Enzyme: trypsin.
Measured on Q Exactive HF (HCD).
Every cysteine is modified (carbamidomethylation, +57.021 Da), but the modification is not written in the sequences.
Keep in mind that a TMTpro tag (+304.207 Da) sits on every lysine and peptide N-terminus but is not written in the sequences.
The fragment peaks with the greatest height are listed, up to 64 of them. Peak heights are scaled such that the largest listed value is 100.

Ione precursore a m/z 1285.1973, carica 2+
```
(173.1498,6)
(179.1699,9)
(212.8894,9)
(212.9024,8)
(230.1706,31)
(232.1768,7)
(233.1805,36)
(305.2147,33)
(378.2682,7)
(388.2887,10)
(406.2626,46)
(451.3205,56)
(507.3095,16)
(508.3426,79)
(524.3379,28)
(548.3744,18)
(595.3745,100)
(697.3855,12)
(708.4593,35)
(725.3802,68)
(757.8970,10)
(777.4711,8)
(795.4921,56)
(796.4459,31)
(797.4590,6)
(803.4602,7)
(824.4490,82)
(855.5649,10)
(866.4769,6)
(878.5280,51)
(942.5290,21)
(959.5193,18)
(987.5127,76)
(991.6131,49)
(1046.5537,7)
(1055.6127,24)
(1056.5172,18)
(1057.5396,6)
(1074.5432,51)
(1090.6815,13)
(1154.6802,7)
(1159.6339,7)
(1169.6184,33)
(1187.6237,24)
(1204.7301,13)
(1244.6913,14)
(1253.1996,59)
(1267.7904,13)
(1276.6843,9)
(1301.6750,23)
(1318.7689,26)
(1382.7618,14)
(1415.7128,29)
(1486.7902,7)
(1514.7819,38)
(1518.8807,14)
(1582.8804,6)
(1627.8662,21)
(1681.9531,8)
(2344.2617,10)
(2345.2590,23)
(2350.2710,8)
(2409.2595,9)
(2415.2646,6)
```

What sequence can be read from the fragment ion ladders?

Taking the precursor at m/z 1285.1973 with its charge of 2+, we get a neutral mass of 2568.380 Da.

Take water plus a proton (19.018) as the start and read the y series from the C-terminus:
y1 451.3205: +432.3027 = K(+304.21)
y2 508.3426: +57.0221 = G
y3 595.3745: +87.0319 = S
y4 708.4593: +113.0848 = L/I
y5 795.4921: +87.0328 = S
y6 942.5290: +147.0369 = M(+15.99)
y7 1055.6127: +113.0837 = L/I
y8 1154.6802: +99.0675 = V
y10 1382.7618: +228.0816 = possibly M + P, or N + N
y12 1582.8804: +200.1186 = possibly L/I + S, or T + V
What is left from the last y ion to MH+: 986.51 = a gap that this step does not resolve

Series: b; read from: N-terminus; start: a proton (1.007):
b1 406.2626: +405.2553 = T with the terminal +304.21
b2 507.3095: +101.0469 = T
b? 725.3802: +218.0707 = possibly A + M(+15.99), or M + S
b? 824.4490: +99.0688 = V
b? 987.5127: +163.0637 = Y
b? 1074.5432: +87.0305 = S
b? 1187.6237: +113.0805 = L/I
b? 1301.6750: +114.0513 = N
b? 1415.7128: +114.0378 = N
b? 1514.7819: +99.0691 = V
b? 1627.8662: +113.0843 = L/I

Combined: TT[218.0707 Da]VYSLNNVLM(+15.99)SLSGK. These steps give only the mass of each gap. L stands for leucine or isoleucine, which have the same mass.

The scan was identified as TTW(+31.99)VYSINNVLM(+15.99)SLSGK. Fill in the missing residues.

218.0707: W(+31.99), 218.069 by calculation
Peptide mass: 2568.375 Da (calculated).

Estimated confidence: fairly high
Assigned peaks: 595.3745 y3, 824.4490 b4, 508.3426 y2, 987.5127 b5, 725.3802 b3, 1253.1996 prec-CH4SO^2, 451.3205 y1, 795.4921 y5, 878.5280 y6-CH4SO, 1074.5432 b6, 991.6131 y7-CH4SO, 406.2626 b1, 1514.7819 b10, 708.4593 y4, 305.2147 whole tag, 1169.6184 b7-H2O, 1415.7128 b9, 1318.7689 y10-CH4SO, 1187.6237 b7, 1055.6127 y7, 1301.6750 b8, 942.5290 y6, 1627.8662 b11, 959.5193 a5, 507.3095 b2, 1382.7618 y10, 1518.8807 y12-CH4SO, 1090.6815 y8-CH4SO, 1204.7301 y9-CH4SO, 697.3855 a3, 1276.6843 prec-NH3^2, 1681.9531 y13-CH4SO, 1046.5537 a6, 1154.6802 y8, 1486.7902 a10, 1159.6339 a7, 378.2682 a1, 1582.8804 y12